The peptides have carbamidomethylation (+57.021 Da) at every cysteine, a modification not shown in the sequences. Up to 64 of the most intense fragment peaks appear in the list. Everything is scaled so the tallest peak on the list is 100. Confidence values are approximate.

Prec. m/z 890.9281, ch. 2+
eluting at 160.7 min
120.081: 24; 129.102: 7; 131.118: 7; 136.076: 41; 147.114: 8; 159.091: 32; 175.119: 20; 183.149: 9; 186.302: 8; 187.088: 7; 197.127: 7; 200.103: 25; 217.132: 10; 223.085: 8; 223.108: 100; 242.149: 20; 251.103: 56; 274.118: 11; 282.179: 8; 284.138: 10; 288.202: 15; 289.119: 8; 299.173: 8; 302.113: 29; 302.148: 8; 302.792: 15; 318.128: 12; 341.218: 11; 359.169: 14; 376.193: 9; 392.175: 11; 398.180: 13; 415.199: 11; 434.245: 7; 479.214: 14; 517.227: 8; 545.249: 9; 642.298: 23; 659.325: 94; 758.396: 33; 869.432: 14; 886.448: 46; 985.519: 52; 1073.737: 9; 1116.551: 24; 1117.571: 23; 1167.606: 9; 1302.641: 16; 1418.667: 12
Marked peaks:
- 175.119: y1 +R
- 376.193: y3 +NS
- 659.325: y5 +PW
- 758.396: y6 +V
- 886.448: y7 +Q
- 985.519: y8 +V
- 1116.551: y9 +M
- 1302.641: y10 +W
- 251.103: b2 +SY
- 479.214: b4 +ID
- 359.169: y3-NH3
- 545.249: y4-NH3
- 642.298: y5-NH3
- 869.432: y7-NH3
- 223.108: a2
- 197.127: VP internal
- 274.118: DW-CO internal
- 284.138: PW internal
- 302.113: DW internal
- 318.128: WM internal
- 398.180: PWN internal
- 415.199: IDW internal
- 136.076: imm(Y)
- 159.091: imm(W)
Possible identities:
#1 SYIDWMVQVPWNSR [firm]
Mass error: +0.8 ppm | Backbone bonds with an ion: 9 of 13 | Protein match: Lon protease (lon, B4EU55) | Organism: Proteus mirabilis | Neutral mass: 1779.842 Da | Order taken from the database: S1-Y2, I3-D4, P10-W11, N12-S13

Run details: The study covers Candida albicans and Proteus mirabilis HI4320. Experimental condition: strain: HI4320; medium: KBM cell culture medium; treatment: none (unconditioned medium); time: 5 h. The enzyme used for digestion was trypsin. Spectrometer: Q Exactive HF.